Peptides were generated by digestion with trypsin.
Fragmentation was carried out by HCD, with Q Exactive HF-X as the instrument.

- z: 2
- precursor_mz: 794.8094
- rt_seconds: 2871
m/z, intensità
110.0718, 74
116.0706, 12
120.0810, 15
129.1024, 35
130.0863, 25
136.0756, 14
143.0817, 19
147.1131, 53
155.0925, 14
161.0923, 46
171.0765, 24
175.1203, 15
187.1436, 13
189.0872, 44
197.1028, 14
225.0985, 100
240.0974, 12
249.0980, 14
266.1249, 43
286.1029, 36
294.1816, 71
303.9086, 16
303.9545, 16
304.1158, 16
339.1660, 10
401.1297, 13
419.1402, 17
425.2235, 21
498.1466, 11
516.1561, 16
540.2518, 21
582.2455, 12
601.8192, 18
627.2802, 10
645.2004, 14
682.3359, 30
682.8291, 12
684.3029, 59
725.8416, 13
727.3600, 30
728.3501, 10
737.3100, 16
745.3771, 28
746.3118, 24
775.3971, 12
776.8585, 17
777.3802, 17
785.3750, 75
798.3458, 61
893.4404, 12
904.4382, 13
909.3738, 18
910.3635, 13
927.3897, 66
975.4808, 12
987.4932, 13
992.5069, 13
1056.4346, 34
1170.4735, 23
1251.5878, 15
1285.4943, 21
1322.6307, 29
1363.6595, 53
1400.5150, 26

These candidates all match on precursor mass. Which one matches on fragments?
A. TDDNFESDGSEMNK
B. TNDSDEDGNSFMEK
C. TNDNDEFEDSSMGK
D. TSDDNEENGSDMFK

Candidate D, TSDDNEENGSDMFK. Match counts for b and y ions: 1 for A, 3 for B, 1 for C and 15 for D.

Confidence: 99%
Assigned peaks:
147.1131	y1
294.1816	y2
425.2235	y3
540.2518	y4
627.2802	y5
684.3029	y6
798.3458	y7
927.3897	y8
1056.4346	y9
1170.4735	y10
1285.4943	y11
1400.5150	y12
189.0872	b2
304.1158	b3
419.1402	b4
129.1024	y1-H2O
130.0863	y1-NH3
909.3738	y8-H2O
910.3635	y8-NH3
171.0765	b2-H2O
286.1029	b3-H2O
401.1297	b4-H2O
516.1561	b5-NH3
645.2004	b6-NH3
161.0923	a2
120.0810	F immonium